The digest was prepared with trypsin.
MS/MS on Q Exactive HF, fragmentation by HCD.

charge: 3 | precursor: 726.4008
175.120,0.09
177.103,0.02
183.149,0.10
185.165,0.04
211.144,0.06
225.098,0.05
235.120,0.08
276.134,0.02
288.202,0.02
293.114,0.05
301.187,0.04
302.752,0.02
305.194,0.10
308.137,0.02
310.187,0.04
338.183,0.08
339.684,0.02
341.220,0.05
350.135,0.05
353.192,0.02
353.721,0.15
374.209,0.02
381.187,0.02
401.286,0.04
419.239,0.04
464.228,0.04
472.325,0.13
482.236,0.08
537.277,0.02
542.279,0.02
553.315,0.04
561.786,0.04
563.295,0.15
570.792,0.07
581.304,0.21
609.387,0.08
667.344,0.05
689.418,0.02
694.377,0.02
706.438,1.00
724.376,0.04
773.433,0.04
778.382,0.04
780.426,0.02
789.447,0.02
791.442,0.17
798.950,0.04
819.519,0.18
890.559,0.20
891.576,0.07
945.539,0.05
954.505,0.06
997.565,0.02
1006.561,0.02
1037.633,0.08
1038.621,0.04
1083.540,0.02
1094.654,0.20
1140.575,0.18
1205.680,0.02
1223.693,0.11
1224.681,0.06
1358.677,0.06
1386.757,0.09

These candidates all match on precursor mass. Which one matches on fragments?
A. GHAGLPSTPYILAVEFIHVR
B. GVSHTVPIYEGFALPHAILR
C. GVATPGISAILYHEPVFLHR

Choose B, GVSHTVPIYEGFALPHAILR. Compare the matched b and y ions: 1 for A, 26 for B and 2 for C.

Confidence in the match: 99%
Labelled peaks: 175.120 (y1 +R), 288.202 (y2 +L), 401.286 (y3 +I), 472.325 (y4 +A), 609.387 (y5 +H), 305.194 (y5^2), 706.438 (y6 +P), 353.721 (y6^2), 819.519 (y7 +L), 890.559 (y8 +A), 1037.633 (y9 +F), 1094.654 (y10 +G), 1223.693 (y11 +E), 1386.757 (y12 +Y), 798.950 (y14^2 +PI), 381.187 (b4), 482.236 (b5 +T), 581.304 (b6 +V), 339.684 (b7^2 +P), 791.442 (b8 +I), 954.505 (b9 +Y), 1083.540 (b10 +E), 542.279 (b10^2), 1140.575 (b11 +G), 570.792 (b11^2), 1358.677 (b13 +FA), 689.418 (y6-NH3), 1205.680 (y11-H2O), 464.228 (b5-H2O), 563.295 (b6-H2O), 773.433 (b8-H2O), 561.786 (b11-H2O^2), 353.192 (a4), 553.315 (a6), 183.149 (internal PI-CO), 211.144 (internal PI), 225.098 (internal SH), 235.120 (internal PH), 276.134 (internal GFA), 293.114 (internal YE), 338.183 (internal HTV), 350.135 (internal YEG), 374.209 (internal PIY), 419.239 (internal ALPH)